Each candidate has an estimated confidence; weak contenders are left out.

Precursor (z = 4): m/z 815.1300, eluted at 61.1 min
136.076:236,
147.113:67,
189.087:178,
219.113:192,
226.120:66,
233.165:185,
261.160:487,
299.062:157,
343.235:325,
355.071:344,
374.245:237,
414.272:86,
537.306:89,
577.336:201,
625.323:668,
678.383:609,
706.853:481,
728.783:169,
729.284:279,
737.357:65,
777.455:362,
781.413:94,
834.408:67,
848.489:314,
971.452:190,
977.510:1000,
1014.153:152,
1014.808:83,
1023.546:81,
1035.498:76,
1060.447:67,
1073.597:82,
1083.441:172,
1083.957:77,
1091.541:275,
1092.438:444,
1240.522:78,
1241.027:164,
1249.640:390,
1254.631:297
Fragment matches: 136.076 is Y immonium, 147.113 is y1, 189.087 is a2, 343.235 is y3, 414.272 is y4, 537.306 is y10²⁺, 577.336 is y5, 678.383 is y6, 777.455 is y7, 848.489 is y8, 971.452 is y26³⁺, 1014.153 is y27³⁺, 1060.447 is b9, 1073.597 is y10, 1083.441 is b19-H2O²⁺, 1083.957 is b19-NH3²⁺, 1092.438 is b19²⁺, 1240.522 is b22²⁺, 1241.027 is b22²⁺ isotope
Peptide matches:
1. DTQSEDRVELDSQSPHDEDPQAVTYAPVK selected as M+1, probability 0.85
Intensity explained: 41%
Bond coverage: 11 of 28
Source protein: Leukocyte immunoglobulin-like receptor subfamily B member 3 (LILRB3, O75022)
Location: 519-547

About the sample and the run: The origin of the sample is Homo sapiens. The protein sample was treated with trypsin for digestion. Fragmentation: HCD.